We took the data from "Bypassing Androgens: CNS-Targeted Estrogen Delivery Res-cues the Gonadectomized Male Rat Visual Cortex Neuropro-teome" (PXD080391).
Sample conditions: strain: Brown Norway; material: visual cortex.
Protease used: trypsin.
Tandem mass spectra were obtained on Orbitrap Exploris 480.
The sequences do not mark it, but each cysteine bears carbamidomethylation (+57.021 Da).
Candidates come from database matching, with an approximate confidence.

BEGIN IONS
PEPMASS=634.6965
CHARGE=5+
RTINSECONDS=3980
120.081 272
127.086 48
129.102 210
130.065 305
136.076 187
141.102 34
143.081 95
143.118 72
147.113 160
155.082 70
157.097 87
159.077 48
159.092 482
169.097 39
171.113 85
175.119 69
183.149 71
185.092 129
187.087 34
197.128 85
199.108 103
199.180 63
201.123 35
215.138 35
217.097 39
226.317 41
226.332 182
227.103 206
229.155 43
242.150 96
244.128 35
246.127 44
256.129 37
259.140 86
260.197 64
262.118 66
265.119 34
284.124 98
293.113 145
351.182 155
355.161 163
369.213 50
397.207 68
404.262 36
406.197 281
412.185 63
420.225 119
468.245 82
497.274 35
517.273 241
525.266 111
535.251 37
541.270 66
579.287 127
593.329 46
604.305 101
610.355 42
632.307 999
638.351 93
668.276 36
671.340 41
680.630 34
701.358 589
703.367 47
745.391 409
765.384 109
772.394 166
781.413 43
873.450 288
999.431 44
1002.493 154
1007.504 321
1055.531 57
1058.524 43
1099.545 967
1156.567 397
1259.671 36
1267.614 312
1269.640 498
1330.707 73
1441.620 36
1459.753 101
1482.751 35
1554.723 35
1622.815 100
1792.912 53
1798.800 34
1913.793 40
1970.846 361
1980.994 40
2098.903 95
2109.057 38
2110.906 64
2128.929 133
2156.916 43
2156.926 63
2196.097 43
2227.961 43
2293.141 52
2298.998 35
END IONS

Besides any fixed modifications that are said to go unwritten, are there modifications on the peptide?
Negative.

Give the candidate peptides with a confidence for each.
* ASWDHASMLPHHALEDDGWAAVAPSPSSAR (99%)

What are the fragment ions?
175.119  y(1)
420.225  y(4)
517.273  y(5)
259.140  y(5)^2
604.305  y(6)
701.358  y(7)
351.182  y(7)^2
772.394  y(8)
159.077  b(2)
668.276  b(6)
999.431  b(9)
1554.723  b(14)
1798.800  b(16)
1970.846  b(18)
2156.926  b(19)
2227.961  b(20)
2298.998  b(21)
2128.929  a(19)
242.150  internal AAV
256.129  internal APS
159.092  imm. W

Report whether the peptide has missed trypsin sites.
None.